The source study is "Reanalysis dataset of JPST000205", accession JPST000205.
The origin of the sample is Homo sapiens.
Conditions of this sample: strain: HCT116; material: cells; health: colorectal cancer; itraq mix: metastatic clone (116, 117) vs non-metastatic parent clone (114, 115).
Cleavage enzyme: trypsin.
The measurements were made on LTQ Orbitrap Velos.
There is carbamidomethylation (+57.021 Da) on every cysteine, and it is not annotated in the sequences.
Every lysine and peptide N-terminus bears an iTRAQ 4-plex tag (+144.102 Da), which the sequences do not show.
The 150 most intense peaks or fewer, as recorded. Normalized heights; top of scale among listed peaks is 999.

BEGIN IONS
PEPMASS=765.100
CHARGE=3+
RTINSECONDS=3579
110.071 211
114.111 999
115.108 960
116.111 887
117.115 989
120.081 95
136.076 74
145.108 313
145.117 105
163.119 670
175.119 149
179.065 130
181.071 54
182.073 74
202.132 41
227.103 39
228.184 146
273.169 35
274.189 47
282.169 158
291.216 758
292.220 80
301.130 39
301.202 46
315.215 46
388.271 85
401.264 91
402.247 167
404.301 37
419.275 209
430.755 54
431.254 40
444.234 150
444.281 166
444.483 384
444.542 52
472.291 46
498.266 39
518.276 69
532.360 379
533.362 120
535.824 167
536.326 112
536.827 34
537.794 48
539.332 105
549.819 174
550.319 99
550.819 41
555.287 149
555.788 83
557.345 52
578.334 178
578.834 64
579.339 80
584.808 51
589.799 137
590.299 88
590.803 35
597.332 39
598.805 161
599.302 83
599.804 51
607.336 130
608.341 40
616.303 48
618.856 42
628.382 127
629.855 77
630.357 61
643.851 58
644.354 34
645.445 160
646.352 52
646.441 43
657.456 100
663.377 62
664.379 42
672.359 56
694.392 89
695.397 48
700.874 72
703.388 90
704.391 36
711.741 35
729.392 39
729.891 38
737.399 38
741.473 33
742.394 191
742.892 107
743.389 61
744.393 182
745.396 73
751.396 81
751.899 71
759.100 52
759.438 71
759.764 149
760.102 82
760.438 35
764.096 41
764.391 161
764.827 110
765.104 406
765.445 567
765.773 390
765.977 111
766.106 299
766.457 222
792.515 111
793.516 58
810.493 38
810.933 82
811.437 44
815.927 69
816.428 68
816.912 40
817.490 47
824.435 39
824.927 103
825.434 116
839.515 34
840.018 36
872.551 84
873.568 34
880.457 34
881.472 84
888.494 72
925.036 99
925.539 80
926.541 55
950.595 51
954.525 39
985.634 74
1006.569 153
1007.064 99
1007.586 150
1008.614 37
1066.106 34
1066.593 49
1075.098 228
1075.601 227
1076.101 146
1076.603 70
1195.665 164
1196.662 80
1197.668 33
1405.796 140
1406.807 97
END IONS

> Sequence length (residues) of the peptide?
17 residues in total.

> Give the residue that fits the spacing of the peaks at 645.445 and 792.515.
Taking the difference yields 147.070, in agreement with phenylalanine (F), residue mass 147.068.

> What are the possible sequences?
1) HYGNKPIGMGGTFIIQK (confidence 99%)

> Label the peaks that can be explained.
Imm-H = 110.071, tag reporter = 114.111, tag reporter = 115.108, tag reporter = 116.111, tag reporter = 117.115, Imm-F = 120.081, Imm-Y = 136.076, y1-NH3 = 274.189, b1 = 282.169, y1 = 291.216, y1 isotope = 292.220, y2-H2O = 401.264, y2-NH3 = 402.247, y2 = 419.275, y3 = 532.360, y3 isotope = 533.362, b7++ = 549.819, b7++ isotope = 550.319, b7++ 2nd isotope = 550.819, b8++ = 578.334, b8++ isotope = 578.834, b8++ 2nd isotope = 579.339, int YGNK = 607.336, int YGNK isotope = 608.341, b4 = 616.303, b9++ = 643.851, b9++ isotope = 644.354, y4 = 645.445, b10++ = 672.359, y12-H2O++ = 694.392, b11++ = 700.874, b12-H2O++ = 742.394, b12-H2O++ isotope = 742.892, b12-H2O++ 2nd isotope = 743.389, b12++ = 751.396, b12++ isotope = 751.899, precursor-H2O+++ = 759.100, precursor-H2O+++ isotope = 759.438, precursor+++ = 765.104, precursor+++ isotope = 765.445, precursor+++ 2nd isotope = 765.773, precursor+++ 3rd isotope = 766.106, y5 = 792.515, y5 isotope = 793.516, b13-H2O++ = 815.927, b13-H2O++ isotope = 816.428, b13++ = 824.927, b13++ isotope = 825.434, b14++ = 881.472, b5 = 888.494, y15++ = 925.036, y15++ isotope = 925.539, y16++ = 1006.569, y16++ isotope = 1007.064, y10 = 1195.665, y10 isotope = 1196.662, y10 2nd isotope = 1197.668, y12 = 1405.796, y12 isotope = 1406.807

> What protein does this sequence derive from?
Ester hydrolase C11orf54 (C11orf54, Q9H0W9), residues 195 to 211.